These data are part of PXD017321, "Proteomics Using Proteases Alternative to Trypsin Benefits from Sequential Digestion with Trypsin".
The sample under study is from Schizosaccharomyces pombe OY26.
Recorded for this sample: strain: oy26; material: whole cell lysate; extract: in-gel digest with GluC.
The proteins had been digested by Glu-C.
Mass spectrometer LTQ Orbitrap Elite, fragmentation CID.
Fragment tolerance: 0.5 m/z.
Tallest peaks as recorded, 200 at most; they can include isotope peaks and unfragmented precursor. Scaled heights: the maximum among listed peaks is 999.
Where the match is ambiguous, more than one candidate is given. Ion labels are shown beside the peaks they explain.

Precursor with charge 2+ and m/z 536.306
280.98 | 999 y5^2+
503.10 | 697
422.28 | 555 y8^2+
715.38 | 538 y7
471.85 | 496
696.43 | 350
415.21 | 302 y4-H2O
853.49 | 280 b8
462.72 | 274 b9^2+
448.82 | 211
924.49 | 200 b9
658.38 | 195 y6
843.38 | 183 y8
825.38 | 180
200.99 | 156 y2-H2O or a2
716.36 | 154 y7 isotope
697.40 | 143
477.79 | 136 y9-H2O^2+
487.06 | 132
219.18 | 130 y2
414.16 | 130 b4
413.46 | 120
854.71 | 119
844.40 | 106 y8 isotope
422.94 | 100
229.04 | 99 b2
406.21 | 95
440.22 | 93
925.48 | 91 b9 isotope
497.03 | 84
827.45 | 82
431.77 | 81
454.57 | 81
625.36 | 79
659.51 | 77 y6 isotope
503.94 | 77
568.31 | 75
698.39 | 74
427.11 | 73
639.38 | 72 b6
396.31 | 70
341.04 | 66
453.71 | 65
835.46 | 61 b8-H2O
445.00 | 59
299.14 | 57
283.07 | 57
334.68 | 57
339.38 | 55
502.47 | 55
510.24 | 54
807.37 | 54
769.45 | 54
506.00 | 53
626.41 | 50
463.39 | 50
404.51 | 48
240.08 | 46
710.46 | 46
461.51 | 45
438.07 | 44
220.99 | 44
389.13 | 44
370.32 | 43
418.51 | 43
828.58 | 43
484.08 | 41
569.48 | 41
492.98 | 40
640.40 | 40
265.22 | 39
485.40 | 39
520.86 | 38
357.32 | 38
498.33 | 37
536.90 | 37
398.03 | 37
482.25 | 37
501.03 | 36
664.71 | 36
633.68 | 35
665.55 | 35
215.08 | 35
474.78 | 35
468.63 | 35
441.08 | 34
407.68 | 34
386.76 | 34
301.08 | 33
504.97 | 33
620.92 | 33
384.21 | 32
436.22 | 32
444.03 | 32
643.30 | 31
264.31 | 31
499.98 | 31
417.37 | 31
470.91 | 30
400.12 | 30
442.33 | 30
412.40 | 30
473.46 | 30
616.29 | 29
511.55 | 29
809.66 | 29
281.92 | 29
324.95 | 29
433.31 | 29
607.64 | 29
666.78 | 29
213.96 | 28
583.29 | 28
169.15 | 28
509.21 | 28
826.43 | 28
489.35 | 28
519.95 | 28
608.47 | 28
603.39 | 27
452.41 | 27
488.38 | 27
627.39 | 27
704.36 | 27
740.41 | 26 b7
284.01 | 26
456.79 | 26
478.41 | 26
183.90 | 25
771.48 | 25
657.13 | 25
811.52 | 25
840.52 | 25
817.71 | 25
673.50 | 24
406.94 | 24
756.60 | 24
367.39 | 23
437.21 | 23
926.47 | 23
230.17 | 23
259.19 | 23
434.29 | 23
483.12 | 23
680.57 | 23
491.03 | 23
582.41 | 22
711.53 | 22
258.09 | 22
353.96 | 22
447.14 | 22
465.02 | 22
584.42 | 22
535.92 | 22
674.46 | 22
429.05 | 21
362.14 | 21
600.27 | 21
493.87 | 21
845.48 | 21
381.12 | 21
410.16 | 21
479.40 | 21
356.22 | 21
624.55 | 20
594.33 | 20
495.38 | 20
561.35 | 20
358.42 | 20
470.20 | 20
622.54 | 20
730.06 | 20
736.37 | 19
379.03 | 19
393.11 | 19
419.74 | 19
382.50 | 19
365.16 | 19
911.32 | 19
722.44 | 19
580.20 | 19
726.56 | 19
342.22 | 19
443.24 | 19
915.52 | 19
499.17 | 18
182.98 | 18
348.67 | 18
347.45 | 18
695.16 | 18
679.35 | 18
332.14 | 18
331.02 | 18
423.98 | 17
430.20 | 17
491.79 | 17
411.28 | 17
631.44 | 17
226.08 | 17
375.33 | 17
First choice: VEKGPKTIAE, confident, 99%
Mods: none | Elemental formula: C47H82N12O16 | Intensity explained: 37% | Bonds covered: 8 of 9 | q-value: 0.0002 | Species: Schizosaccharomyces pombe | Order not shown by the fragments: V1-E2